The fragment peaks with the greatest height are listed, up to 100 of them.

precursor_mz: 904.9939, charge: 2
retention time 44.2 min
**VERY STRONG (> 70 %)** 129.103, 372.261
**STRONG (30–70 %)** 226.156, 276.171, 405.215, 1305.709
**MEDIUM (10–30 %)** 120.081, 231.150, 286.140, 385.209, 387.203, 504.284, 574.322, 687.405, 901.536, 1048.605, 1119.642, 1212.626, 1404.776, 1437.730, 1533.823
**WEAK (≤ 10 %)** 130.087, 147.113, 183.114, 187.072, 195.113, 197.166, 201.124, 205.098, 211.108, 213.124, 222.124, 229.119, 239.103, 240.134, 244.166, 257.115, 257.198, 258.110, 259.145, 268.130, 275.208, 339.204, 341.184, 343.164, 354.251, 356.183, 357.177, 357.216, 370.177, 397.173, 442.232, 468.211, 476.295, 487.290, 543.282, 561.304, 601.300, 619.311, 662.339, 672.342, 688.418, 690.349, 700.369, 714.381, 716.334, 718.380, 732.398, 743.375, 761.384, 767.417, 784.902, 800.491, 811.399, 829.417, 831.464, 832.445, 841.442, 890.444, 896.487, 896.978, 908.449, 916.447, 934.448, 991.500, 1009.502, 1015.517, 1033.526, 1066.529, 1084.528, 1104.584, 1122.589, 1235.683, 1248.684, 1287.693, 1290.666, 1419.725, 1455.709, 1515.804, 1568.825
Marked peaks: y1 +K at 147.113; y2 +K at 275.208; y3 +P at 372.261; y4 +D at 487.290; y5 +S at 574.322; y6 +L at 687.405; y7 +I at 800.491; y8 +T at 901.536; y9 +F at 1048.605; y10 +A at 1119.642; y11 +E at 1248.684; y12 +G at 1305.709; y13 +V at 1404.776; y14 +E at 1533.823; y14++ at 767.417; y15++ +K at 831.464; b2 +FK at 276.171; b3 +E at 405.215; b4 +V at 504.284; b5 +G at 561.304; b6 +E at 690.349; b7 +A at 761.384; b8 +F at 908.449; b9 +T at 1009.502; b10 +I at 1122.589; b11 +L at 1235.683; b13 +SD at 1437.730; y1-H2O at 129.103; y1-NH3 at 130.087; y2-H2O at 257.198; y3-H2O at 354.251; y12-H2O at 1287.693; y14-H2O at 1515.804; b2-NH3 at 259.145; b3-H2O at 387.203; b6-H2O at 672.342; b7-H2O at 743.375; b8-H2O at 890.444; b9-H2O at 991.500; b10-H2O at 1104.584; b13-H2O at 1419.725; p-NH3++ at 896.487; LS-H2O internal at 183.114; GE internal at 187.072; LS internal at 201.124; EV-H2O internal at 211.108; PK internal at 226.156; EV internal at 229.119; GEA internal at 258.110; EVG-H2O internal at 268.130; EVG internal at 286.140; KEV-H2O internal at 339.204; DPK internal at 341.184; VGEA internal at 357.177; KEV internal at 357.216; immonium F at 120.081
Candidate sequences:
#1 FKEVGEAFTILSDPKK (99%)
Molecular formula: C84H133N19O25 | Intensity explained: 81% | Protein: DnaJ homolog subfamily C member 7 (DNAJC7, Q99615) | Species: Homo sapiens | Precursor neutral mass: 1807.973 Da

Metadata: The biological material was derived from Homo sapiens. Digest: trypsin. Peptide fragmentation: HCD.